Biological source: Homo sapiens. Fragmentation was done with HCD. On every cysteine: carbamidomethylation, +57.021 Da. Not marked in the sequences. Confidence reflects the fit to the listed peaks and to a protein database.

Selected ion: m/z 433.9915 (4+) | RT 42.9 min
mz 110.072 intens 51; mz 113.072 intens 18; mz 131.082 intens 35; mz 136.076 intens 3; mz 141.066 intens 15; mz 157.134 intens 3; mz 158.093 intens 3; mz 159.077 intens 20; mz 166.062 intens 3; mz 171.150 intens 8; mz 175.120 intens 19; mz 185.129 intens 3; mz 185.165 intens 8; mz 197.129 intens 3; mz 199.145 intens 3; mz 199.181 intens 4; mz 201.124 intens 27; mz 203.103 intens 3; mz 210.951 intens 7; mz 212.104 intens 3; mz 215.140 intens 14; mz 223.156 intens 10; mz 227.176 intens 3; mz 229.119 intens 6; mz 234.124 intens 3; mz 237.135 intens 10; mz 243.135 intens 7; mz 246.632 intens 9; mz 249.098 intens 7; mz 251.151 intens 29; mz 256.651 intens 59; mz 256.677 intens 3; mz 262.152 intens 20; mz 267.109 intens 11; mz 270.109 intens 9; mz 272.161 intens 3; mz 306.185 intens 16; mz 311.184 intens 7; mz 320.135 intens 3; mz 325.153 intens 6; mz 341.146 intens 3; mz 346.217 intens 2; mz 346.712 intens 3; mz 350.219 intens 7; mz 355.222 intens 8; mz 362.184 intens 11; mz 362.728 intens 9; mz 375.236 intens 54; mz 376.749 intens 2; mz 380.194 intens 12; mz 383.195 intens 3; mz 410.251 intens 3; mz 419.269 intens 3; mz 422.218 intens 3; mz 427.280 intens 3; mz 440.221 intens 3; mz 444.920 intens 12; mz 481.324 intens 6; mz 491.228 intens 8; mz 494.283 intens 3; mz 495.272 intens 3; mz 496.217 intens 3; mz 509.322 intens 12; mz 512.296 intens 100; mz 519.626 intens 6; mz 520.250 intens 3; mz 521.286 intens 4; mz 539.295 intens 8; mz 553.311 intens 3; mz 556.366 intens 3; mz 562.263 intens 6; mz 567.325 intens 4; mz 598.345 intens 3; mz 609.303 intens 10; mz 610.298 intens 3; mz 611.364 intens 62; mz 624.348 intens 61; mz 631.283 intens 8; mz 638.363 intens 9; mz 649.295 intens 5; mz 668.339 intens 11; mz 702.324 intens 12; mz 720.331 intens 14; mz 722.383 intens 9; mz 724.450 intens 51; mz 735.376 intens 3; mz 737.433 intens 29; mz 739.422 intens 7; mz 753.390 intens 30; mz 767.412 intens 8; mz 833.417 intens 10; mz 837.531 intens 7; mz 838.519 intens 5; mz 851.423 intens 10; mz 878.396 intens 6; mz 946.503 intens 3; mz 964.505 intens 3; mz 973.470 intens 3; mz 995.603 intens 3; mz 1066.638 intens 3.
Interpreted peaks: 175.120 -> y1, 262.152 -> y2, 375.236 -> y3, 512.296 -> y4, 256.651 -> y4^2, 611.364 -> y5, 306.185 -> y5^2, 724.450 -> y6, 362.728 -> y6^2, 837.531 -> y7, 419.269 -> y7^2, 995.603 -> y9, 1066.638 -> y10, 598.345 -> y11^2, 444.920 -> y12^3, 159.077 -> b2, 158.093 -> y1-NH3, 494.283 -> y4-H2O, 495.272 -> y4-NH3, 141.066 -> b2-H2O, 270.109 -> b3-H2O, 383.195 -> b4-H2O, 520.250 -> b5-H2O, 649.295 -> b6-H2O, 325.153 -> b6-H2O^2, 720.331 -> b7-H2O, 878.396 -> b9-H2O, 131.082 -> a2, 157.134 -> int. AI-CO, 185.129 -> int. AI, 199.181 -> int. IL-CO, 201.124 -> int. LS, 215.140 -> int. EI-CO, 223.156 -> int. IH-CO, 227.176 -> int. IL, 237.135 -> int. VH, 243.135 -> int. EI, 249.098 -> int. HE-H2O, 251.151 -> int. IH, 267.109 -> int. HE, 272.161 -> int. SAI, 350.219 -> int. LVH, 362.184 -> int. EIH-H2O, 380.194 -> int. EIH, 110.072 -> Imm-H
Interpretation: GTEIHEASAILVHLSR
ID confidence: 0.99
Competing matches: none in contention
PTMs: none | Formula: C75H125N23O24 | Mass error: +5.8 ppm | Bond coverage: 12 of 15 | Protein: Glutamine amidotransferase-like class 1 domain-containing protein 3, mitochondrial (GATD3, P0DPI2) | Protein positions: 57-72 | Organism: Homo sapiens | Neutral mass: 1731.937 Da | Order not shown by the fragments: G1-T2, E3-I4, S8-A9